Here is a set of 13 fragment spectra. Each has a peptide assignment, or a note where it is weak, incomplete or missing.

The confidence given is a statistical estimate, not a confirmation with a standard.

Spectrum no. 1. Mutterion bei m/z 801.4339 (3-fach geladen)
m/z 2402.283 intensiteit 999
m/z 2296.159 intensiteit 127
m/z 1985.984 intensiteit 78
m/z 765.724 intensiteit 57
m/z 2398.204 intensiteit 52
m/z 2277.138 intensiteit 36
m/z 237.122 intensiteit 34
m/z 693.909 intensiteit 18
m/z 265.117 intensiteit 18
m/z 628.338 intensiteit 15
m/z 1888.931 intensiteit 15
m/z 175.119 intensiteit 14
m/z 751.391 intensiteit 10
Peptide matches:
- MRSPQPARPGSAAVPGAAFAPIPR (tentative, 60%)
Peak assignments:
- 175.119: y1
- 2402.283: precursor

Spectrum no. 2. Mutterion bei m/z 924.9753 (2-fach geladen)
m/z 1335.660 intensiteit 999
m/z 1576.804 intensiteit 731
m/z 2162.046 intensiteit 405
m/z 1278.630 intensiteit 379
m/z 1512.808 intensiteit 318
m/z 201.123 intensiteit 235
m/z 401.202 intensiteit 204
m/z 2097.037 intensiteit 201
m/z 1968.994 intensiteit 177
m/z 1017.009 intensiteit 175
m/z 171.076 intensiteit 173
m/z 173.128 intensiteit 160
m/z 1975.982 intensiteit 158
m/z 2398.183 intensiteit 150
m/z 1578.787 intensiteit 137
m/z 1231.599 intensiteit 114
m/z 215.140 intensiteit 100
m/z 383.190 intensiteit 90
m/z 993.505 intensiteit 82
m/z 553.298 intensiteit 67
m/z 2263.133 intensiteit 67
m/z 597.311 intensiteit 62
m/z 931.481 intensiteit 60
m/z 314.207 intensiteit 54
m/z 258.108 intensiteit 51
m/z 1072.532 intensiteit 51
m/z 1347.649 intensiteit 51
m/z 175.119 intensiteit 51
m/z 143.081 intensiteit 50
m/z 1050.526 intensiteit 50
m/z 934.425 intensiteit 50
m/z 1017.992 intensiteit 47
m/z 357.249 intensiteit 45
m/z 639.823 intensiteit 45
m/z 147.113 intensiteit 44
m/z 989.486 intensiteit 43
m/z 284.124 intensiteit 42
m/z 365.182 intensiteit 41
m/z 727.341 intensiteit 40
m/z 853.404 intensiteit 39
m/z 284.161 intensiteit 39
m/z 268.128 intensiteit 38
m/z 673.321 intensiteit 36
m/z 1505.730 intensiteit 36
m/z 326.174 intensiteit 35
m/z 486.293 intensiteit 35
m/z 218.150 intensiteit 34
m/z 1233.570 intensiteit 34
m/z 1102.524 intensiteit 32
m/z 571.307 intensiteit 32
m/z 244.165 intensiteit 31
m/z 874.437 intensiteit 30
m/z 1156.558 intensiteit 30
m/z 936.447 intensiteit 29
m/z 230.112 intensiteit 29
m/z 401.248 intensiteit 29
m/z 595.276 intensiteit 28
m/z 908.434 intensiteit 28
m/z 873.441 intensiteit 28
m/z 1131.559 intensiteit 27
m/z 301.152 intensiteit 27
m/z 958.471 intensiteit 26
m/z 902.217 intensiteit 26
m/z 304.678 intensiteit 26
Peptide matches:
- EITGIGPSTTTETETIAK (good, 90%)
Elemental formula: C78H133N19O32 | Calculated monoisotopic mass: 1847.9364 Da | Backbone bonds with an ion: 6 of 17 | Order not fixed by the main ion series: E1-G4, P7-T9, T10-I16
Peak assignments:
- 147.113: y1
- 201.123: y2-NH3
- 215.140: a2
- 218.150: y2
- 314.207: y3-NH3
- 326.174: b3-H2O
- 383.190: b4-H2O
- 401.202: b4
- 553.298: b6-H2O
- 571.307: b6
- 639.823: y12^2
- 993.505: y9
- 1278.630: y12
- 1335.660: y13

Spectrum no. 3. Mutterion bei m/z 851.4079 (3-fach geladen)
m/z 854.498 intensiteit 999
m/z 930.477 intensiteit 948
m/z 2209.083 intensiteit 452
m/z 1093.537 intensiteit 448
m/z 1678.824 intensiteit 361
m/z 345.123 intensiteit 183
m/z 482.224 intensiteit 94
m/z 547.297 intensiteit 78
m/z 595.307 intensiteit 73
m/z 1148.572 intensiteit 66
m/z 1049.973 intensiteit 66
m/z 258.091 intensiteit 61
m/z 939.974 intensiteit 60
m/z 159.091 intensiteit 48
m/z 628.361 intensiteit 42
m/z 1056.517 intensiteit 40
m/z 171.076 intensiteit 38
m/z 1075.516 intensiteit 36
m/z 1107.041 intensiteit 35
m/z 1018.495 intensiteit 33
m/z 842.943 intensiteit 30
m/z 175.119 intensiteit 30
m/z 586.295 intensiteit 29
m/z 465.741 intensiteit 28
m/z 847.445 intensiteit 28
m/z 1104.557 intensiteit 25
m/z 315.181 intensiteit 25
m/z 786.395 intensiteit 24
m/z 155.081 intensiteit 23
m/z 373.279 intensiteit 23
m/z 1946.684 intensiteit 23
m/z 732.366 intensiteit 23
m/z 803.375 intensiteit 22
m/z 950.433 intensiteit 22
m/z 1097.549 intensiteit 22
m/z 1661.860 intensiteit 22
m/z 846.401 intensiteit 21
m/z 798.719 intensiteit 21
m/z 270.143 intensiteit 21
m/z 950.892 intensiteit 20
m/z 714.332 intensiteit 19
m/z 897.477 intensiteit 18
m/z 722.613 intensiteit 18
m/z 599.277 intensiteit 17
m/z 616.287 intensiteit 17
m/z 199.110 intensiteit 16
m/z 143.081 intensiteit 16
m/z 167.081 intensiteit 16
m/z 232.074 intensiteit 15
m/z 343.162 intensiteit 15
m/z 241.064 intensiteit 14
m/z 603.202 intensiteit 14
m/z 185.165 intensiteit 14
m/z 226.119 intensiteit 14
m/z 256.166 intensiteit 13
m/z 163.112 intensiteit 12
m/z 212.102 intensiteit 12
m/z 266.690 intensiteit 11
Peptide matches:
- C[+57.0215]PSPTMSLPSSWKYPTNAPGAFR (good, 90%)
Elemental formula: C114H170N30O33S2 | Calculated monoisotopic mass: 2551.1988 Da | Backbone bonds with an ion: 9 of 22 | Order not fixed by the main ion series: C1-P2, P4-M6, S7-L8, P9-K13, P15-T16, N17-A18, P19-F22
Peak assignments:
- 155.081: internal PG
- 159.091: imm(W)
- 175.119: y1
- 226.119: internal APG
- 258.091: b2
- 315.181: internal WK
- 345.123: b3
- 465.741: y9^2
- 547.297: y5
- 586.295: internal PSSWK
- 732.366: y7
- 930.477: y9
- 939.974: y17^2
- 1075.516: y10-H2O
- 1093.537: y10
- 1104.557: y20^2
- 1678.824: y15

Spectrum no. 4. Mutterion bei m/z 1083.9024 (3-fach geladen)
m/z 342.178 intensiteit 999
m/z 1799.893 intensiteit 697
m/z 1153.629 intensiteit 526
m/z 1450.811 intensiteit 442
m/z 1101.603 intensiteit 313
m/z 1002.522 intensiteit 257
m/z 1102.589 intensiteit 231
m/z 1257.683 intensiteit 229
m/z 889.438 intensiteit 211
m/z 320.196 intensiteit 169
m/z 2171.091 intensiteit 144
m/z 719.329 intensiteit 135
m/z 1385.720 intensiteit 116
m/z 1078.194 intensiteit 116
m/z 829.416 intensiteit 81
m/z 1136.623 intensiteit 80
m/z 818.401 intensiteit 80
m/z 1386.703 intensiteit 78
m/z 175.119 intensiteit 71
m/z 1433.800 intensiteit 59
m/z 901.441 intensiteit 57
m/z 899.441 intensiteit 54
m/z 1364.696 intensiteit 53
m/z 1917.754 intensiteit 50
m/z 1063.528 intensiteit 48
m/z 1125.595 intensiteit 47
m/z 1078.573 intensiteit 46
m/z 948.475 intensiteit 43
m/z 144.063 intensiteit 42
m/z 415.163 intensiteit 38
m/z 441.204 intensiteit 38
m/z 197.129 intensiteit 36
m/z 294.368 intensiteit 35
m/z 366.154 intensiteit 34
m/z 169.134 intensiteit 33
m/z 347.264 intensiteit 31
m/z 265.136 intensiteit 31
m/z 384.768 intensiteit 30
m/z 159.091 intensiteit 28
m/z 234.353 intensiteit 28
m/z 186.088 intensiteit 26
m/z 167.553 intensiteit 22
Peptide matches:
- QGLYDRLPPLPVTPGMEGAGVVIAVGEGVSDR (good, 90%)
Elemental formula: C143H233N39O45S | Calculated monoisotopic mass: 3248.6863 Da | Backbone bonds with an ion: 10 of 31 | Order not fixed by the main ion series: Q1-G2, L3-L10, P11-T13, P14-A19, G20-V21, G26-D31
Peak assignments:
- 169.134: internal PV-CO
- 175.119: y1
- 186.088: b2
- 197.129: internal PV
- 415.163: internal PGME
- 719.329: y7
- 818.401: y8
- 829.416: b7-NH3
- 889.438: y9
- 1002.522: y10
- 1101.603: y11
- 1136.623: b10-NH3
- 1153.629: b10
- 1257.683: y13
- 1450.811: b13
- 1799.893: y19

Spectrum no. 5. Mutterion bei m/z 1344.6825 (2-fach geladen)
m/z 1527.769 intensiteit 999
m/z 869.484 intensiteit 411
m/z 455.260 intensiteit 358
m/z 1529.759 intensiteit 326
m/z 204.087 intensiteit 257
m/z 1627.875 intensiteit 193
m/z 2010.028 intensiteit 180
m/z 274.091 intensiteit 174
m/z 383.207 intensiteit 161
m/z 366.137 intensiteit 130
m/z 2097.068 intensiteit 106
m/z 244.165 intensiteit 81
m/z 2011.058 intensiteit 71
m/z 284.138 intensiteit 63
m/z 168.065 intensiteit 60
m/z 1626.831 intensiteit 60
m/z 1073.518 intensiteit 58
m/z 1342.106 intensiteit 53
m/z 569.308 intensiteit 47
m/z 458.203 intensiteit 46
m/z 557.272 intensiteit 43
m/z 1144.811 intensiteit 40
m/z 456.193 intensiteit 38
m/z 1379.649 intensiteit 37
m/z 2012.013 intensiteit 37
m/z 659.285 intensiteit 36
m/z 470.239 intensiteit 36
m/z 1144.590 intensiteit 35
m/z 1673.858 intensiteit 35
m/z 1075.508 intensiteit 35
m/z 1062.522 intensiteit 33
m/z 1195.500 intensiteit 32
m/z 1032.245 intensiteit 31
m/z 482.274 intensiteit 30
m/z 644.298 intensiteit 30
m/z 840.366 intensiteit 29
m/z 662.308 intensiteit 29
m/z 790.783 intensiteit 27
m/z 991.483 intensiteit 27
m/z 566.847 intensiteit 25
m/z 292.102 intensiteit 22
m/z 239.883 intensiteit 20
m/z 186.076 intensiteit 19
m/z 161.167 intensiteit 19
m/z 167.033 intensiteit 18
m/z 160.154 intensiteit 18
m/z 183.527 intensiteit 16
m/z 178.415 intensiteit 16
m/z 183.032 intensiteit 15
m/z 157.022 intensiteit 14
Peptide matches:
- SFGTTVSPWVVPMDALMPFAVPNPK (tentative, 60%)
Peak assignments:
- 244.165: y2
- 284.138: internal PW
- 383.207: internal PWV
- 455.260: y4
- 470.239: internal VSPW
- 482.274: internal PWVV
- 659.285: internal PMDALM
- 662.308: b7-H2O
- 869.484: y8
- 1062.522: b10
- 1527.769: y14
- 1626.831: y15

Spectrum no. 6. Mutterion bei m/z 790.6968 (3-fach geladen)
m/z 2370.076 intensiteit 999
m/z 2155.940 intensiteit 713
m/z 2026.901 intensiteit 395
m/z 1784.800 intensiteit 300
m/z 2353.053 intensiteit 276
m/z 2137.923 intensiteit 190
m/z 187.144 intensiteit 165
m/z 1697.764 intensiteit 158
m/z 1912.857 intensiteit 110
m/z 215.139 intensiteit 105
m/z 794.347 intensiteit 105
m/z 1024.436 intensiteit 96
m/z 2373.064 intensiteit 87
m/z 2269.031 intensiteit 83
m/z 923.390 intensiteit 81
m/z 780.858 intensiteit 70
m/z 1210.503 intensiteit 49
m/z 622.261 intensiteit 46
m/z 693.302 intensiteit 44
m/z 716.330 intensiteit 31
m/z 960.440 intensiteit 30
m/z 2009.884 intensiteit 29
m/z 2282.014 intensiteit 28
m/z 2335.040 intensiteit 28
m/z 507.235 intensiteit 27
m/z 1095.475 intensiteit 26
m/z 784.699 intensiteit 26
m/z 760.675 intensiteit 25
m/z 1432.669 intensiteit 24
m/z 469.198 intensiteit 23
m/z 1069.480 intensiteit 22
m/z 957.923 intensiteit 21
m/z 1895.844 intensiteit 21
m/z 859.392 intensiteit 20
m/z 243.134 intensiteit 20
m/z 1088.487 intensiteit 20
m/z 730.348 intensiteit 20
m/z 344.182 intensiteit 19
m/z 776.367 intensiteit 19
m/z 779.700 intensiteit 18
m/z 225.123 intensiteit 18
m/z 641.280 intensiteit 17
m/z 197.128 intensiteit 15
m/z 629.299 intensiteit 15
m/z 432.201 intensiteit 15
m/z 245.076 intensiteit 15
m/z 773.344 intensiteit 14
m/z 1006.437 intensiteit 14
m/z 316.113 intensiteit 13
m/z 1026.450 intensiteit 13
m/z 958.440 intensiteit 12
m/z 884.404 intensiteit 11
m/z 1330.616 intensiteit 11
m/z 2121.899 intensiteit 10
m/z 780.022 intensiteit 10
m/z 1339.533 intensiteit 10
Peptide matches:
- TLENQSHETLERENQEC[+57.0215]PR (firm, 99%)
Elemental formula: C94H152N32O38S | Calculated monoisotopic mass: 2369.0666 Da | Backbone bonds with an ion: 11 of 18 | Order not fixed by the main ion series: L10-E11, R12-E16, C17-R19
Peak assignments:
- 187.144: a2
- 197.128: b2-H2O
- 215.139: b2
- 225.123: internal LE-H2O
- 243.134: internal LE
- 344.182: b3
- 432.201: y3
- 716.330: y11^2
- 780.858: y12^2
- 784.699: precursor-H2O^3
- 1088.487: y8
- 1330.616: y10
- 1697.764: y13
- 1784.800: y14
- 1895.844: y15-NH3
- 1912.857: y15
- 2009.884: y16-NH3
- 2026.901: y16
- 2137.923: y17-H2O
- 2155.940: y17
- 2269.031: y18
- 2370.076: precursor

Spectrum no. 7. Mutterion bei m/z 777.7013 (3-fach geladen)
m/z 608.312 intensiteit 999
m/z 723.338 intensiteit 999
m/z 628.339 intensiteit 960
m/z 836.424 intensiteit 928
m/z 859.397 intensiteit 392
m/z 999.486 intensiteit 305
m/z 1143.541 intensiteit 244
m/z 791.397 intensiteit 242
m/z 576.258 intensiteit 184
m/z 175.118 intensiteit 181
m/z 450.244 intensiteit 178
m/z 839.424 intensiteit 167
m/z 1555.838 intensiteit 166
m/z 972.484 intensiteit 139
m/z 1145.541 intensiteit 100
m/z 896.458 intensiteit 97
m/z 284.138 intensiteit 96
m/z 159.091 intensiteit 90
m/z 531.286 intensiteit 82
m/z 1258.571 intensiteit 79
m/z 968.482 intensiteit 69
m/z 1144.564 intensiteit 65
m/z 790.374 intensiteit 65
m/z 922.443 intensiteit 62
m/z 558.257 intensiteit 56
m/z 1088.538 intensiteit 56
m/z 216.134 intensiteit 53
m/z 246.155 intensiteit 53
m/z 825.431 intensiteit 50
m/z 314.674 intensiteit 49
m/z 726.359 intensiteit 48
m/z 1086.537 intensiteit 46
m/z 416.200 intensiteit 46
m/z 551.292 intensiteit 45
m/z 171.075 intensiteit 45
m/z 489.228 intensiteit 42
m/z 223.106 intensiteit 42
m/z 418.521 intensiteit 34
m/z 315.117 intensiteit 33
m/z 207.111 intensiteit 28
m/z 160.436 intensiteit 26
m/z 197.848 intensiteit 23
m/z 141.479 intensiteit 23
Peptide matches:
- SKSTGDPWLTDGSYLDGTGFAR (firm, 99%)
Elemental formula: C102H151N27O36 | Calculated monoisotopic mass: 2330.0815 Da | Backbone bonds with an ion: 14 of 21 | Order not fixed by the main ion series: S1-K2, S3-D6, P7-W8, G12-S13, G19-F20
Peak assignments:
- 159.091: imm(W)
- 175.118: y1
- 216.134: b2
- 246.155: y2
- 284.138: internal PW
- 450.244: y4
- 551.292: y5
- 576.258: b6
- 608.312: y6
- 723.338: y7
- 836.424: y8
- 859.397: b8
- 972.484: b9
- 999.486: y9
- 1143.541: y11
- 1258.571: y12

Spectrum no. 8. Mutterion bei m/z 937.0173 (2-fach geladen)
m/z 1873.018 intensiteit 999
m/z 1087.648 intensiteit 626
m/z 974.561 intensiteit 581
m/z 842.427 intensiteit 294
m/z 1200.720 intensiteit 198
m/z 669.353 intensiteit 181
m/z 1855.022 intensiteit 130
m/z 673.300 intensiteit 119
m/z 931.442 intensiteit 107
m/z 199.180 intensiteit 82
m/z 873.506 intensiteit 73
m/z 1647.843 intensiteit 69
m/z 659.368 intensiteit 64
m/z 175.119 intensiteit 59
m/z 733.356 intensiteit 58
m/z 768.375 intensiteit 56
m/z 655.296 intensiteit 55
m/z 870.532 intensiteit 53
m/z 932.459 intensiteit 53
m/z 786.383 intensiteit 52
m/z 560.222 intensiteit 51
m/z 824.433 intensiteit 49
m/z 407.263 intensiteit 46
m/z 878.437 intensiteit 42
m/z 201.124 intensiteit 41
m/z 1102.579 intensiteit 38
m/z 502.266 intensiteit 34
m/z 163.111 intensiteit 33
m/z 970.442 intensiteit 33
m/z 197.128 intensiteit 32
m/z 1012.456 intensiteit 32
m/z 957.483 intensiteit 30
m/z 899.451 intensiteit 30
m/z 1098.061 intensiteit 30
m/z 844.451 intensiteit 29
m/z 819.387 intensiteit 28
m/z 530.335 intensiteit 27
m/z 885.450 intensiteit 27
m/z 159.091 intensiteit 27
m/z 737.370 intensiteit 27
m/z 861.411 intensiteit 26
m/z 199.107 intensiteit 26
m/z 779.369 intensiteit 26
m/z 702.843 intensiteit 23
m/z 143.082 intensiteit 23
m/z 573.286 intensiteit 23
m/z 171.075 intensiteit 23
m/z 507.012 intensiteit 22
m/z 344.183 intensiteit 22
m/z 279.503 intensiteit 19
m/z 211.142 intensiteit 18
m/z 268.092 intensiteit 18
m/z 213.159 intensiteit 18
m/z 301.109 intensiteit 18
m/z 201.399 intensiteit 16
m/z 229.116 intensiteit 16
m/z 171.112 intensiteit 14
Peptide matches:
- ILDDDTIITTLENLKR (good, 90%)
Elemental formula: C81H141N21O29 | Calculated monoisotopic mass: 1872.0204 Da | Backbone bonds with an ion: 7 of 15 | Order not fixed by the main ion series: I1-T6, T10-L11, N13-K15
Peak assignments:
- 175.119: y1
- 199.180: a2
- 530.335: y4
- 655.296: b6-H2O
- 659.368: y5
- 673.300: b6
- 768.375: b7-H2O
- 786.383: b7
- 873.506: y7
- 899.451: b8
- 974.561: y8
- 1087.648: y9
- 1200.720: y10
- 1873.018: precursor

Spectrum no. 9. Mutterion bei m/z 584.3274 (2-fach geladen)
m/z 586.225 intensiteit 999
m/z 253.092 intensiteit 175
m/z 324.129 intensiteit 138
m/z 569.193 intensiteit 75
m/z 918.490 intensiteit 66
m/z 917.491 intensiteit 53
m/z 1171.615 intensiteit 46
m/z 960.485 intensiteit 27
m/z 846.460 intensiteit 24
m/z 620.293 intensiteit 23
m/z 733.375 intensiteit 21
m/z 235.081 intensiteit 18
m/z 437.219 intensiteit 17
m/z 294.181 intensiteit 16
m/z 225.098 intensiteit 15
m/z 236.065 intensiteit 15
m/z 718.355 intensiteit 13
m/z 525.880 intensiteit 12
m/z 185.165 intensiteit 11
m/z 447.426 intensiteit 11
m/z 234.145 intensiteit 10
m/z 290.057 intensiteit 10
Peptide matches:
- IHADPRRFR (fair, 80%)
Peak assignments:
- 437.219: b4
- 846.460: b7
- 917.491: y7

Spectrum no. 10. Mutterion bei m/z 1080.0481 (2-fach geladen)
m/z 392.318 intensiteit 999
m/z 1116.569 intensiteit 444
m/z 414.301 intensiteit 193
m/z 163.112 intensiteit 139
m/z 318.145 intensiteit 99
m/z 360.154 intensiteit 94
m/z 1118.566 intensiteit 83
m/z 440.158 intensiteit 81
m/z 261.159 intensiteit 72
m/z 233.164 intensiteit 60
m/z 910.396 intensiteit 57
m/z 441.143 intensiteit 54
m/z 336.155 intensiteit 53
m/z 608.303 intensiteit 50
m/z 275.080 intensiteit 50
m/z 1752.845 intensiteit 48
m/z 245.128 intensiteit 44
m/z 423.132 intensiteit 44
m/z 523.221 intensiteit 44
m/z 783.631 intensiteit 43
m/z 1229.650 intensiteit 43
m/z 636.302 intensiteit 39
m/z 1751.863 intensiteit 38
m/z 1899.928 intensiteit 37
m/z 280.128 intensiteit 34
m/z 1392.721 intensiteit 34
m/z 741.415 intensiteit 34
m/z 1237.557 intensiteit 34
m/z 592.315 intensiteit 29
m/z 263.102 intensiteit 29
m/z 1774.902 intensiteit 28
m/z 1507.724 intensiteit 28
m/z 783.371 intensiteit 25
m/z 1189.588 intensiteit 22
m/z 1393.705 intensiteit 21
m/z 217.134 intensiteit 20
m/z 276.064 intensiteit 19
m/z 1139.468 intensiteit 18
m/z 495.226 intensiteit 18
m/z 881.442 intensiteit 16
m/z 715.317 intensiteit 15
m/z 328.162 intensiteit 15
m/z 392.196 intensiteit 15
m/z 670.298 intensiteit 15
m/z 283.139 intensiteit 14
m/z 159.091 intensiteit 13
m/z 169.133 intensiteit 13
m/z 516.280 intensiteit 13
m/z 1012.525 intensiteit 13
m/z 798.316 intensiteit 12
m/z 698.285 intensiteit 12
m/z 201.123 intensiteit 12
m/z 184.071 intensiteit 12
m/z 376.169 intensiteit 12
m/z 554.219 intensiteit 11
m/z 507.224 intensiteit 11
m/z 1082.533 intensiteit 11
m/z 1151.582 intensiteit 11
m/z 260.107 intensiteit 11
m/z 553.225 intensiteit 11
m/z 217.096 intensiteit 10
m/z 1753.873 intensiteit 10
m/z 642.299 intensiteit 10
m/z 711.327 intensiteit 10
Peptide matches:
- FIFPFDYLPAEQVC[+57.0215]TIAK (good, 90%)
Elemental formula: C104H151N21O27S | Calculated monoisotopic mass: 2158.0809 Da | Backbone bonds with an ion: 7 of 17 | Order not fixed by the main ion series: F1-I2, P4-F5, P9-V13, C14-K18
Peak assignments:
- 201.123: y2-NH3
- 233.164: a2
- 261.159: b2
- 360.154: internal PFD
- 392.196: internal FPF
- 507.224: internal FPFD
- 523.221: internal PFDY
- 592.315: y5
- 636.302: internal PFDYL
- 1116.569: y10
- 1229.650: y11
- 1392.721: y12
- 1507.724: y13
- 1751.863: y15

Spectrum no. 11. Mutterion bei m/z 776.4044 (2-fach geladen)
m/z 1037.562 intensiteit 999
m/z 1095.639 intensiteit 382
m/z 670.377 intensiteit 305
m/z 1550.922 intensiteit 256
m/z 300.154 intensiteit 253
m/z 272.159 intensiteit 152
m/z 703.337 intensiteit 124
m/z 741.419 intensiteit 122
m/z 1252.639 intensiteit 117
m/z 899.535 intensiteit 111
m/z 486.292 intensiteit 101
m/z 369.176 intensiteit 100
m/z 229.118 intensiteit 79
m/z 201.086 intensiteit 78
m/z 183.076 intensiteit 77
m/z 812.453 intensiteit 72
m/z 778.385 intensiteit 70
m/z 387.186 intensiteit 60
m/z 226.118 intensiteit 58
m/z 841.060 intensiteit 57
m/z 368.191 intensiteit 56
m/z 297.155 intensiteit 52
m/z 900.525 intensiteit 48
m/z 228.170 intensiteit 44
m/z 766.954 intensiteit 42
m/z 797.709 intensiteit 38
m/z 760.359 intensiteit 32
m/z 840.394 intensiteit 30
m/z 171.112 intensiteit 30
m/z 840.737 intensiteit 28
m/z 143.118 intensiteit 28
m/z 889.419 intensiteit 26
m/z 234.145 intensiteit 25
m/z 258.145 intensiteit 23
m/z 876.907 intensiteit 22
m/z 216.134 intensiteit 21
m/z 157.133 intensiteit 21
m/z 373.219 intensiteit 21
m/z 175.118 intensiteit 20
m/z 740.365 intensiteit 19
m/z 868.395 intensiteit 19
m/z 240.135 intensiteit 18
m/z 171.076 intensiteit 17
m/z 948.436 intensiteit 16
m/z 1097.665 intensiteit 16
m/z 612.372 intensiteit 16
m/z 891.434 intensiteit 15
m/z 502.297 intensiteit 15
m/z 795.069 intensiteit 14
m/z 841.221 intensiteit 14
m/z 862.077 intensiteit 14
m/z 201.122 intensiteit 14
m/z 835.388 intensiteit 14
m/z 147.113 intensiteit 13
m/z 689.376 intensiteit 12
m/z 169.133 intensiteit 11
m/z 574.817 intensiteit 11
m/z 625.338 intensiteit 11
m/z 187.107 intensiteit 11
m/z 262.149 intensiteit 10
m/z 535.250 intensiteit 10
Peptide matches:
- [+42.0106]-SAVSQPQAAPSPLEK (firm, 99%)
Elemental formula: C67H110N18O24 | Calculated monoisotopic mass: 1550.7940 Da | Backbone bonds with an ion: 9 of 14 | Order not fixed by the main ion series: S1-A2, P6-Q7, P10-S11, P12-E14
Peak assignments:
- 143.118: internal AV-CO
- 147.113: y1
- 171.112: internal AV
- 183.076: b2-H2O
- 187.107: internal VS
- 201.086: b2
- 226.118: internal QP
- 240.135: internal AAP
- 258.145: y2-H2O
- 272.159: a3
- 297.155: internal PQA
- 300.154: b3
- 368.191: internal PQAA
- 369.176: b4-H2O
- 387.186: b4
- 486.292: y4
- 670.377: y6
- 740.365: b7
- 741.419: y7
- 812.453: y8
- 1037.562: y10
- 1252.639: y12

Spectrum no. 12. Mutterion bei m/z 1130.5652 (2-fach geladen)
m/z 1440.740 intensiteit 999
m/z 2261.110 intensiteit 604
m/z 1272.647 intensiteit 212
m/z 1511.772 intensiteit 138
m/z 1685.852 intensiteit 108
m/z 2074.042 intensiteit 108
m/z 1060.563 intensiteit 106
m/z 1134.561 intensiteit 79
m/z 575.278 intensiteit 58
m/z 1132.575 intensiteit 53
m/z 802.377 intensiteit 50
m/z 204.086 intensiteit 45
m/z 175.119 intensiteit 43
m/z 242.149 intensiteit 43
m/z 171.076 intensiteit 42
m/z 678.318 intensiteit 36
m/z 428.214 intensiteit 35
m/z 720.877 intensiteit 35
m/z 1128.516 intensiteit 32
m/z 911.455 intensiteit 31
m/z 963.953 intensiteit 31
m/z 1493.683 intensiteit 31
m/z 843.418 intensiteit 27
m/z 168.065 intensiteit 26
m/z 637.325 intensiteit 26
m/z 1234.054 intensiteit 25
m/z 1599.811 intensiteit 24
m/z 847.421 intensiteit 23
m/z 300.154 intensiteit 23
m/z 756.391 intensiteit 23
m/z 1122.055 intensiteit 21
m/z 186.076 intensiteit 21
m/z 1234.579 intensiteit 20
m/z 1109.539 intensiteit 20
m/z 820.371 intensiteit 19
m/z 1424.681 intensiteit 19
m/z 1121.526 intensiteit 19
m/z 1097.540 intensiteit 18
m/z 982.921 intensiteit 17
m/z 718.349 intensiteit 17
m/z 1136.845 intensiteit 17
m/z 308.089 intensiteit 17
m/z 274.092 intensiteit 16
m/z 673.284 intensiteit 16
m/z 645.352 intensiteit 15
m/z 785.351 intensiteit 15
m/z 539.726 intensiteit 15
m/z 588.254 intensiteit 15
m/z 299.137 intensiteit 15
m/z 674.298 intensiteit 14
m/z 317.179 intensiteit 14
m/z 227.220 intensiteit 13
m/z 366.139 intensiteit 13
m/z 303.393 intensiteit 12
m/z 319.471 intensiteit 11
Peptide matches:
- ADLQFSSAPAPDTLKESQAQR (firm, 99%)
Elemental formula: C96H154N28O35 | Calculated monoisotopic mass: 2259.1131 Da | Backbone bonds with an ion: 10 of 20 | Order not fixed by the main ion series: A1-D2, P9-A10, P11-D12, T13-K15, E16-Q20
Peak assignments:
- 175.119: y1
- 242.149: internal LQ
- 300.154: b3
- 428.214: b4
- 575.278: b5
- 718.349: y6
- 720.877: y13^2
- 756.391: y14^2
- 802.377: b8-H2O
- 820.371: b8
- 843.418: y16^2
- 1060.563: y9
- 1122.055: precursor-NH3^2
- 1272.647: y11
- 1440.740: y13
- 1511.772: y14
- 1685.852: y16
- 2074.042: y19

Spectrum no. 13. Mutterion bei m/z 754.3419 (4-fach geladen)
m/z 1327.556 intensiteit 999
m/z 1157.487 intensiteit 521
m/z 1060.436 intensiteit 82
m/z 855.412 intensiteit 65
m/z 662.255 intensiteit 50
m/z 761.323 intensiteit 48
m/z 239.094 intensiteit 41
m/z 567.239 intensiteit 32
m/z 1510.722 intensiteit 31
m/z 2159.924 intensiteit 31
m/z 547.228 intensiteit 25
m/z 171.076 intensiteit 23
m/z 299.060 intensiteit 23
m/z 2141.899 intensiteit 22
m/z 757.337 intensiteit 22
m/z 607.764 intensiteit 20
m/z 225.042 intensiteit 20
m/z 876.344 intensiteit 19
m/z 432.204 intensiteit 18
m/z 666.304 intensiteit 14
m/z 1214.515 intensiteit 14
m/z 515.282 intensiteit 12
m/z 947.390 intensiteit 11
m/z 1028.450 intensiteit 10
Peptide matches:
- ERPGSKEEVDEDRDVDESSPQDSPPSK (tentative, 60%)
Peak assignments:
- 515.282: y5
- 855.412: y8
- 1028.450: b18-NH3^2
- 2141.899: b19-H2O
- 2159.924: b19

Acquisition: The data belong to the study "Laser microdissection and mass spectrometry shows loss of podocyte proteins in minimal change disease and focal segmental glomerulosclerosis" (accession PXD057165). The sample comes from Homo sapiens. Cleavage enzyme: trypsin. What were the spectra measured on? Q Exactive.